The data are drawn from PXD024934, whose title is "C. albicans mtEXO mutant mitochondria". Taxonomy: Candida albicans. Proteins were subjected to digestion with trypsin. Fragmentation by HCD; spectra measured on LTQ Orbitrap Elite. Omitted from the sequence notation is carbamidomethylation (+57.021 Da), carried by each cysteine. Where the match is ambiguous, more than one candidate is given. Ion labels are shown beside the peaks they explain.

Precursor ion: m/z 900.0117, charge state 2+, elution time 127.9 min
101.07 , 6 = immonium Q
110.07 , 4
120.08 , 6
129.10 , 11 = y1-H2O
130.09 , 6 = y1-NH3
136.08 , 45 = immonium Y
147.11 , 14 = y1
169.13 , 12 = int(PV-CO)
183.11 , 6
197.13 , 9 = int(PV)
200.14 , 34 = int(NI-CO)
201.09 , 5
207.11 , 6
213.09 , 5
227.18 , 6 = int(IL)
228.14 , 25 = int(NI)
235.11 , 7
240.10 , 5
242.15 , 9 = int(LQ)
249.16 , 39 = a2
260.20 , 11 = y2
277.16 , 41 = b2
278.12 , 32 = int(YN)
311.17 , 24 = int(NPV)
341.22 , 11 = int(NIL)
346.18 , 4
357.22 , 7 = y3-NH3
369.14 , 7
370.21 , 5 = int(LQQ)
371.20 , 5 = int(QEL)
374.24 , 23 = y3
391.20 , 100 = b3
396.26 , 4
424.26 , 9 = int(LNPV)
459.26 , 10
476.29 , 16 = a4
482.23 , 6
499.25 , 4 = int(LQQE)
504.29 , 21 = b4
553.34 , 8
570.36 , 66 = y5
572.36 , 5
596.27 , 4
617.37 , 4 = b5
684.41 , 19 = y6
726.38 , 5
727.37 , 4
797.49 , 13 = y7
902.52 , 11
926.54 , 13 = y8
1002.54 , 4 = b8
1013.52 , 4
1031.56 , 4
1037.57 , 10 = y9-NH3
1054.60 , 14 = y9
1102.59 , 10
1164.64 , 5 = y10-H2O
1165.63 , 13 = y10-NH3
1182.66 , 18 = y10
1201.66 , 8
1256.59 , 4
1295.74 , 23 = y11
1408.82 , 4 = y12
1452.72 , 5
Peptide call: IYNILQQELNPVNLK
Reliability: 99%
Modifications: none | Molecular formula: C82H135N21O24 | Monoisotopic mass: 1797.9989 Da | Precursor mass error: +5.5 ppm | Bond coverage: 12 of 14 | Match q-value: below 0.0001 | Species: Candida albicans | Residues the ladder does not order: I1-Y2, P11-V12